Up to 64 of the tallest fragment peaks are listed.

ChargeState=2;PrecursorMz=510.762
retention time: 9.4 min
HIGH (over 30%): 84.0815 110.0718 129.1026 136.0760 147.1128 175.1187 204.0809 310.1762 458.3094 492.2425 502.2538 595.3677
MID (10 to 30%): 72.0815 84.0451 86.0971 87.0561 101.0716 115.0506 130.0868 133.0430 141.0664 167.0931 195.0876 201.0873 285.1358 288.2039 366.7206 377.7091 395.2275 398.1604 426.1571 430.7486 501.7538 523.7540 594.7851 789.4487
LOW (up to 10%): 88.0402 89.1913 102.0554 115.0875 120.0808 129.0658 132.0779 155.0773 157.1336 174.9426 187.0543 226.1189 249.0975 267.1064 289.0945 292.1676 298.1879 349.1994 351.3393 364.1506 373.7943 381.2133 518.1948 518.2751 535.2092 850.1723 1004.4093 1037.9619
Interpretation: C(cam)AGHHGLIR
Probability: 99%
Modified residues: carbamidomethylation on C1 | Matched intensity: 50% | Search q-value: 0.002 | Order not fixed by the main ion series: G6-L7
Fragment ions:
- imm(H), 110.0718
- y5, 595.3677
- y4, 458.3094
- y1, 175.1187
- precursor-NH3 2+, 502.2538
- a2, 204.0809
- GH internal, 195.0876
- GH-CO internal, 167.0931
- precursor-H2O 2+, 501.7538
- imm(L/I), 86.0971
- a4, 398.1604
- y7, 789.4487
- y7 2+, 395.2275
- y8 2+, 430.7486
- a1, 133.0430
- y6 2+, 366.7206
- b4, 426.1571
- AG-CO internal, 101.0716
- y2, 288.2039
- y5 2+, 298.1879
- b3, 289.0945
- AG internal, 129.0658

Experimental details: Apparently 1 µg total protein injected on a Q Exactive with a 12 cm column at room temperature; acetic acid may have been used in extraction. The enzyme used for digestion was trypsin. Peptides were fragmented with HCD.